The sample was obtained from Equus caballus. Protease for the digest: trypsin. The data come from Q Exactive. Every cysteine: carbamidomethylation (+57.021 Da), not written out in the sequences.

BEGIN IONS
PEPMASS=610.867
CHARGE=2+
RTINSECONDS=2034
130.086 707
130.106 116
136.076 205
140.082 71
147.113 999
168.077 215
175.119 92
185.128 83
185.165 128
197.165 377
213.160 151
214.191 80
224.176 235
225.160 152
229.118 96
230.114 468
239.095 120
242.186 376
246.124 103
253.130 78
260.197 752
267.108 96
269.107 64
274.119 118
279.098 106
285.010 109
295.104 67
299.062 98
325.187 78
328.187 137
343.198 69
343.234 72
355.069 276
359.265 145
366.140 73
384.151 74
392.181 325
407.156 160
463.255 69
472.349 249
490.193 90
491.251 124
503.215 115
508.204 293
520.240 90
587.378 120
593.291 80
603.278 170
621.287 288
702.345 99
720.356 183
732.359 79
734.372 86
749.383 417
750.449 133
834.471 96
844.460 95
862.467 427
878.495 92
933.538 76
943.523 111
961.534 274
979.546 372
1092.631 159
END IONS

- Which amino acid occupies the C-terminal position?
  Lysine, symbol K.

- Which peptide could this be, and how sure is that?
  1. KLTQYDLVIK: 99%

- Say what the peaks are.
  - 130.086: y1-NH3
- 136.076: Y immonium
- 147.113: y1
- 185.165: internal LV-CO
- 213.160: internal LV
- 214.191: a2
- 224.176: b2-H2O
- 225.160: b2-NH3
- 229.118: internal DL
- 230.114: internal TQ
- 242.186: b2
- 260.197: y2
- 279.098: internal YD
- 325.187: internal LTQ-H2O
- 328.187: internal DLV
- 343.198: internal LTQ
- 343.234: b3
- 359.265: y3
- 392.181: internal YDL
- 407.156: internal QYD
- 472.349: y4
- 491.251: internal YDLV
- 508.204: internal TQYD
- 520.240: internal QYDL
- 587.378: y5
- 732.359: b6-NH3
- 749.383: b6
- 834.471: a7
- 844.460: b7-H2O
- 862.467: b7
- 878.495: y7
- 933.538: a8
- 943.523: b8-H2O
- 961.534: b8
- 979.546: y8
- 1092.631: y9